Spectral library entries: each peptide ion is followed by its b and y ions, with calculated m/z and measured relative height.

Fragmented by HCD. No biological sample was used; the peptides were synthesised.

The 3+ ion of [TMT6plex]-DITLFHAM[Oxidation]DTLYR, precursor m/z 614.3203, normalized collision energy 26
* 175.12[23] y1
* 338.18[6] y2
* 345.20[6] b1
* 443.21[3] y7²⁺
* 451.27[3] y3
* 458.28[3] b2
* 478.77[94] b6²⁺
* 511.74[66] y8²⁺
* 514.29[54] b7²⁺
* 552.31[31] y4
* 559.33[14] b3
* 585.27[20] y9²⁺
* 587.81[14] b8²⁺
* 645.32[37] b9²⁺
* 667.34[17] y5
* 672.41[63] b4
* 695.85[9] b10²⁺
* 748.88[6] y12²⁺
* 752.39[17] b11²⁺
* 814.38[29] y6
* 819.48[100] b5
* 833.92[11] b12²⁺
* 885.41[63] y7
* 956.54[3] b6
* 1022.47[11] y8

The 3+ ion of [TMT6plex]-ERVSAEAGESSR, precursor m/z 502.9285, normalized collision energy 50
* 175.12[100] y1
* 258.16[32] b2²⁺
* 262.15[14] y2
* 307.69[8] b3²⁺
* 349.18[37] y3
* 351.21[16] b4²⁺
* 359.21[31] b1
* 451.25[44] b6²⁺
* 478.23[7] y4
* 486.77[14] b7²⁺
* 515.28[16] b8²⁺
* 535.25[27] y5
* 606.28[33] y6
* 735.33[11] y7
* 893.40[12] y9
* 901.49[10] b6

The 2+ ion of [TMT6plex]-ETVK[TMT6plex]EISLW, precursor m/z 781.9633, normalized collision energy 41
* 205.10[10] y1
* 318.18[4] y2
* 359.21[40] b1
* 458.80[23] b4²⁺
* 460.26[45] b2
* 523.32[100] b5²⁺
* 559.33[30] b3
* 579.86[34] b6²⁺
* 623.38[45] b7²⁺
* 679.92[7] b8²⁺
* 916.59[6] b4
* 1004.60[19] y6
* 1045.63[16] b5
* 1158.71[4] b6
* 1204.71[7] y8

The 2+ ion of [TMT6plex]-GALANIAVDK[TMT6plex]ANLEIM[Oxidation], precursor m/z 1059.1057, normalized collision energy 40
* 166.05[11] y1
* 279.14[7] y2
* 287.19[32] b1
* 358.23[91] b2
* 471.31[75] b3
* 542.35[58] b4
* 656.39[100] b5
* 706.44[23] b10²⁺
* 741.96[18] b11²⁺
* 769.48[43] b6
* 798.98[58] b12²⁺
* 840.51[41] b7
* 855.52[18] b13²⁺
* 920.04[20] b14²⁺
* 939.58[15] b8
* 976.58[1] b15²⁺
* 1054.61[29] b9

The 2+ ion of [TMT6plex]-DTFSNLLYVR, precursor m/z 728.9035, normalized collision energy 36
* 175.12[49] y1
* 274.19[6] y2
* 345.20[30] b1
* 437.25[10] y3
* 446.24[15] b2
* 550.33[7] y4
* 593.31[13] b3
* 663.42[7] y5
* 680.35[15] b4
* 777.46[7] y6
* 794.39[100] b5
* 864.49[18] y7
* 907.47[83] b6
* 1011.56[20] y8
* 1020.56[57] b7
* 1112.61[66] y9
* 1183.62[21] b8
* 1282.69[11] b9

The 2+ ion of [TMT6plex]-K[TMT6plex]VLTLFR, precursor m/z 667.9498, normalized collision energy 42
* 175.12[100] y1
* 322.19[11] y2
* 435.27[8] y3
* 450.82[57] b4²⁺
* 507.36[22] b5²⁺
* 536.32[6] y4
* 580.89[7] b6²⁺
* 587.43[30] b1
* 649.40[8] y5
* 686.50[16] b2
* 748.47[10] y6
* 799.58[17] b3
* 900.63[15] b4
* 1013.71[7] b5

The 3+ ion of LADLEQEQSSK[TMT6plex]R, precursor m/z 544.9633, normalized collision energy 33
* 175.12[9] y1
* 185.13[11] b2
* 300.16[15] b3
* 353.72[2] y4²⁺
* 417.75[5] y5²⁺
* 482.27[8] y6²⁺
* 546.30[26] y7²⁺
* 610.83[37] y8²⁺
* 667.37[42] y9²⁺
* 724.88[100] y10²⁺
* 729.89[3] b11²⁺
* 760.40[57] y11²⁺

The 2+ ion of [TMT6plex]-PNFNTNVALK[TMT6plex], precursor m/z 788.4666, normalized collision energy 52
* 327.22[7] b1
* 376.28[71] y1
* 441.27[100] b2
* 489.36[23] y2
* 588.33[32] b3
* 659.47[4] y4
* 702.38[42] b4
* 803.42[9] b5
* 917.47[17] b6

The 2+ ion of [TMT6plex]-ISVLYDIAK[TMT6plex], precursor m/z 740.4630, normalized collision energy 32
* 343.25[85] b1
* 376.28[56] y1
* 430.29[51] b2
* 447.31[51] y2
* 529.35[66] b3
* 560.40[100] y3
* 642.44[66] b4
* 675.42[42] y4
* 805.50[25] b5
* 838.49[56] y5
* 920.53[74] b6
* 951.57[43] y6
* 1033.61[19] b7
* 1050.64[13] y7
* 1104.65[15] b8
* 1137.67[53] y8

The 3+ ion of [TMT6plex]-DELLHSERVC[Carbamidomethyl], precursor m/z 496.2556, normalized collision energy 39
* 179.05[17] y1
* 278.12[7] y2
* 345.20[29] b1
* 394.18[18] y6²⁺
* 419.24[3] b5²⁺
* 434.22[9] y3
* 462.75[2] b6²⁺
* 474.24[100] b2
* 527.27[1] b7²⁺
* 563.26[8] y4
* 587.32[55] b3
* 605.32[1] b8²⁺
* 650.29[43] y5
* 700.41[18] b4
* 787.35[14] y6
* 900.44[2] y7

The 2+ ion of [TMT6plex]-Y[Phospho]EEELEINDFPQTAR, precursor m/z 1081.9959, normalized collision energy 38
* 175.12[27] y1
* 246.16[6] y2
* 347.20[5] y3
* 473.20[21] b1
* 572.32[26] y5
* 602.24[15] b2
* 719.38[100] y6
* 731.29[15] b3
* 834.41[4] y7
* 860.33[31] b4
* 948.45[9] y8
* 973.41[21] b5
* 1061.54[13] y9
* 1102.45[27] b6
* 1190.58[9] y10
* 1215.54[8] b7
* 1303.66[9] y11
* 1329.58[4] b8
* 1432.71[6] y12
* 1444.61[20] b9
* 1561.75[6] y13
* 1591.68[3] b10
* 1690.79[4] y14

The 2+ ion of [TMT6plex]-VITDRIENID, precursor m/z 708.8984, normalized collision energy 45
* 134.04[4] y1
* 247.13[8] y2
* 329.24[100] b1
* 407.75[22] b5²⁺
* 442.32[56] b2
* 464.29[2] b6²⁺
* 528.82[13] b7²⁺
* 543.37[24] b3
* 585.84[7] b8²⁺
* 658.40[44] b4
* 759.40[23] y6
* 975.47[4] y8
* 1056.63[2] b7
* 1088.56[6] y9

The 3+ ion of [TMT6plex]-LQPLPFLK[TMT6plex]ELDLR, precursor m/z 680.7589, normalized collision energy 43
* 175.12[39] y1
* 288.20[100] y2
* 343.25[60] b1
* 403.23[5] y3
* 471.31[90] b2
* 516.31[9] y4
* 558.35[2] y7²⁺
* 568.37[8] b3
* 645.36[5] y5
* 680.41[16] y9²⁺
* 681.45[20] b4
* 698.46[1] b8²⁺
* 736.96[2] y10²⁺
* 762.98[2] b9²⁺
* 785.48[4] y11²⁺
* 877.04[3] b11²⁺
* 925.57[6] b6
* 1002.61[3] y6
* 1038.65[2] b7
* 1115.70[3] y7
* 1262.77[3] y8
* 1359.82[18] y9
* 1472.90[2] y10
* 1569.96[7] y11

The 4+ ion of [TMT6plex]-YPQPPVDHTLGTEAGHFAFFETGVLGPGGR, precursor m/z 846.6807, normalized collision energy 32
* 175.12[17] y1
* 386.21[15] y4
* 393.23[38] b1
* 443.24[61] y5
* 556.32[49] y6
* 582.31[38] b8²⁺
* 618.34[79] b3
* 632.83[55] b9²⁺
* 643.99[83] b16³⁺
* 654.34[8] y13²⁺
* 655.39[22] y7
* 689.37[12] b10²⁺
* 693.02[53] b17³⁺
* 707.36[21] y21³⁺
* 712.41[63] y8
* 716.70[82] b18³⁺
* 717.88[11] b11²⁺
* 765.72[27] b19³⁺
* 768.41[11] b12²⁺
* 796.40[11] y15²⁺
* 813.46[74] y9
* 832.93[33] b13²⁺
* 858.09[44] y25³⁺
* 868.45[32] b14²⁺
* 896.96[100] b15²⁺
* 911.52[22] b6
* 942.50[74] y10
* 1003.99[16] y20²⁺
* 1026.55[36] b7
* 1060.53[24] y21²⁺
* 1089.57[75] y11
* 1148.07[14] b19²⁺
* 1236.64[65] y12
* 1307.67[57] y13
* 1454.74[30] y14